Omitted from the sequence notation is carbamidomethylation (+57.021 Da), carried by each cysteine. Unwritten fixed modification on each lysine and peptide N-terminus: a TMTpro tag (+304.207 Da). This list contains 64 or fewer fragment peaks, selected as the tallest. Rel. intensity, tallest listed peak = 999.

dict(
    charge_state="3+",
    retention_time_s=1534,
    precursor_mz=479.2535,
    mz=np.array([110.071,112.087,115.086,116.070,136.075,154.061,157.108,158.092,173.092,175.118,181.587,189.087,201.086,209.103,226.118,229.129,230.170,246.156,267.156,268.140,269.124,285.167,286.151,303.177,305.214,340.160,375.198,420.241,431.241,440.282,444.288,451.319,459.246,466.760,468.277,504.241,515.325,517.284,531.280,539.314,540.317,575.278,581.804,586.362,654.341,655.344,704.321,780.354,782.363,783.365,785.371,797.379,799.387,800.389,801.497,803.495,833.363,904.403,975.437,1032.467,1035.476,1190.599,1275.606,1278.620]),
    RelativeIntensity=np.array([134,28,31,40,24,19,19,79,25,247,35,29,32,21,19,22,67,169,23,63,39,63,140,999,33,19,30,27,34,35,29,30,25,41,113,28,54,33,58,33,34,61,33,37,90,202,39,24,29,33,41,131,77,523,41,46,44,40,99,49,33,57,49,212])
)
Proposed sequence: RAAEEAEEAR, probability 99%
Mods: only the fixed ones
Theoretical neutral mass: 1434.7388 Da
Precursor mass error: -0.1 ppm
Bond coverage: 9 of 9
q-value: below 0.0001
Precursor neutral mass: 1434.739 Da
Annotation: 175.118 [y1]; 246.156 [y2]; 975.437 [y9]; 158.092 [y1-17]; 575.278 [y5]; 531.280 [b7^2]; 1190.599 [b8]; 515.325 [b2-17]; 833.363 [y7]; 466.760 [b6^2]; 904.403 [y8]; 704.321 [y6]; 586.362 [b3-17]; 431.241 [b5^2]; 305.214 [whole tag]; 375.198 [y3]; 504.241 [y4]; 112.087 [imm. R-17]; 229.129 [y2-17]; 157.108 [y1-18]

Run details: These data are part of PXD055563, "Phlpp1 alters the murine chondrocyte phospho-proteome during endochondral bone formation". Sample organism: Mus musculus. The sample: material: chondrocytes; extract: total protein (unenriched); fraction: 06. Enzyme: trypsin. The instrument in this experiment was Orbitrap Fusion Lumos.